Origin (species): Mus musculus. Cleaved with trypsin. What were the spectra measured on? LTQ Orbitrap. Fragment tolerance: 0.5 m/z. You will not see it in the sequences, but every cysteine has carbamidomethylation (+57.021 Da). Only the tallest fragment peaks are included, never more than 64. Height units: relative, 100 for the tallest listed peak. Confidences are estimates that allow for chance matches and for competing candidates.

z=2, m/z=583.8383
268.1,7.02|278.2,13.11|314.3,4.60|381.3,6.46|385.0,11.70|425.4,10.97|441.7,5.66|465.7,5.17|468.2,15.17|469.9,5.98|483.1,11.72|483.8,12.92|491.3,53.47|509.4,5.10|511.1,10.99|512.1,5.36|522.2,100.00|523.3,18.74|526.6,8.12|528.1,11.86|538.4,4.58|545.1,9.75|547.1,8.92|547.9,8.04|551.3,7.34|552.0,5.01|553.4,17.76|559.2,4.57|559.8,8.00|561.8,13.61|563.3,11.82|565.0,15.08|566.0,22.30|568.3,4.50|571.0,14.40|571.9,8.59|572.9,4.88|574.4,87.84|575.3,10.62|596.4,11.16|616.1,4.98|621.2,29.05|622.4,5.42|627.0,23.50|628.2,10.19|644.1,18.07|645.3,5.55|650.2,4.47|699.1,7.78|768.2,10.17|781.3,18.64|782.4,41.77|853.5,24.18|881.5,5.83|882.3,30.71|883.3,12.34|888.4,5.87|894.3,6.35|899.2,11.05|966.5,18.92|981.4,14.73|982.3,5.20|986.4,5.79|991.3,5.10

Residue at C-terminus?
R = arginine.

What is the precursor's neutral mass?
Neutral mass = 2 × (m/z − 1.00728) = 1165.662 Da.

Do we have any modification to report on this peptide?
Yes. To report: a heavy SILAC label on R10.

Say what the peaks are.
y(2) (268.1), y(3) (381.3), y(4) (468.2), y(5) (596.4), y(6) (782.4), y(7) (853.5), y(8) (966.5), y(8)++ (483.8), b(3) (314.3), b(9) (986.4), b(5)-H2O (553.4), b(8)-H2O (881.5), precursor-H2O++ (574.4)

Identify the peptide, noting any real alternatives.
- SLLAWQSLSR[Label:13C(6)] 0.99

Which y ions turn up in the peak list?
y2, y3, y4, y5, y6, y7 and y8.

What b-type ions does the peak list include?
b3 and b9.

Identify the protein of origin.
Plectin (Plec, Q9QXS1), residues 1037 to 1046.

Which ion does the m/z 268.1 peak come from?
That's y(2) at m/z 268.1, in other words the last 2 residues (SR), charge 1+.